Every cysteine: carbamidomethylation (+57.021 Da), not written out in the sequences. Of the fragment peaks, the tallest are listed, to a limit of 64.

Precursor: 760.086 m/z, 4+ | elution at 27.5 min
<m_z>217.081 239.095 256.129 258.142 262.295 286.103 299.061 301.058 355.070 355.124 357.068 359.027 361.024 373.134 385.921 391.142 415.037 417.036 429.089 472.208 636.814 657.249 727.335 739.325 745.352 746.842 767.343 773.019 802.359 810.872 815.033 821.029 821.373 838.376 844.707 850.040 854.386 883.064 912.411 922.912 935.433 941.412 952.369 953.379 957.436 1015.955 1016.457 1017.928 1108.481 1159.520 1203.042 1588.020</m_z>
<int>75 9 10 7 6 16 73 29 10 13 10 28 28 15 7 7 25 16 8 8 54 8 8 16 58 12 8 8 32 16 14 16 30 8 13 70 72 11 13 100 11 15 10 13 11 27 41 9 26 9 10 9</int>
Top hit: SESSVSGSTGQWHSESGSFRPDSPGSGNAR [good]
Modifications: none; Formula: C123H185N41O50; Calculated monoisotopic mass: 3036.3194 Da; Explained intensity: 55%; Cleavages seen: 12 of 29; Protein: Fibrinogen alpha chain (FGA, P02671); Protein's organism: Homo sapiens; Residues whose order the peaks leave open: S1-E2, G7-S8, G10-Q11, E15-R20, P21-D22, S23-R30
Marked peaks: 217.081 = b_2; 286.103 = b_3-H2O; 373.134 = b_4-H2O; 391.142 = b_4; 472.208 = b_5-H2O; 727.335 = y_8-H2O; 739.325 = y_21+++; 745.352 = y_8; 773.019 = y_22+++; 802.359 = y_16-NH3++; 810.872 = y_16++; 821.029 = y_24+++; 850.040 = y_25+++; 854.386 = y_17++; 883.064 = y_26+++; 922.912 = y_18++; 957.436 = y_10; 1015.955 = y_19++; 1016.457 = y_19++ 13C; 1108.481 = y_21++

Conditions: In terms of species, the sample is from Homo sapiens. The sample: clinical group: rheumatoid arthritis; material: CD14+ monocytes; treatment: tocilizumab; time: 4 months; method: LC-MS/MS Q Exactive. Precursor fragmentation: HCD.